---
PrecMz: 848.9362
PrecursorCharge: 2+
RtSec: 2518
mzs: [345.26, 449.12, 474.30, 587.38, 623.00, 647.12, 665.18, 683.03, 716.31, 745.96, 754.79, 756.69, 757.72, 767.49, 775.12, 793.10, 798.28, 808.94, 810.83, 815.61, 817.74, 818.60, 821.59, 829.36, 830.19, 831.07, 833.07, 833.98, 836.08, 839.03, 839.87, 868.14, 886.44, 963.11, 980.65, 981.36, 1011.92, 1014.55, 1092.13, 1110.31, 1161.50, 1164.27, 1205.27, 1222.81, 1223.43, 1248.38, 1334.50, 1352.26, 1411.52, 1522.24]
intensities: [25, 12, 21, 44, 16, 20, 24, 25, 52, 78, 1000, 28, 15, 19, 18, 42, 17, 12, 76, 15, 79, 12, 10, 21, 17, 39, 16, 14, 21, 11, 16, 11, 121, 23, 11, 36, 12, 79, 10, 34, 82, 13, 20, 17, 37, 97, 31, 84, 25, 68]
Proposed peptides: {"TSPYSFQGLELEGLR": 0.99}
Modifications: none; Backbone bonds with an ion: 11 of 14
Peak assignments: 345.26 = y3, 474.30 = y4, 587.38 = y5, 716.31 = y6, 829.36 = y7, 886.44 = y8, 1014.55 = y9, 1161.50 = y10, 1248.38 = y11, 1411.52 = y12, 754.79 = y13++, 683.03 = b6, 981.36 = b9, 1110.31 = b10, 1223.43 = b11, 1352.26 = b12, 745.96 = y13-H2O++, 665.18 = b6-H2O, 793.10 = b7-H2O, 1205.27 = b11-H2O, 1334.50 = b12-H2O

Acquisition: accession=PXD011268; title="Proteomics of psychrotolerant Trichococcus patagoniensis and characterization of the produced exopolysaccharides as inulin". Taxonomy: Trichococcus patagoniensis. Recorded for this sample: strain: DSM 18806T; material: cells; treatment: growth at 0 °C; extract: French press lysate, in-gel tryptic digest; fraction: gel slice c. Enzyme used for proteolysis: trypsin. Recorded with CID fragmentation (instrument: LTQ Orbitrap). Expect fragment mass errors of up to 0.5 m/z.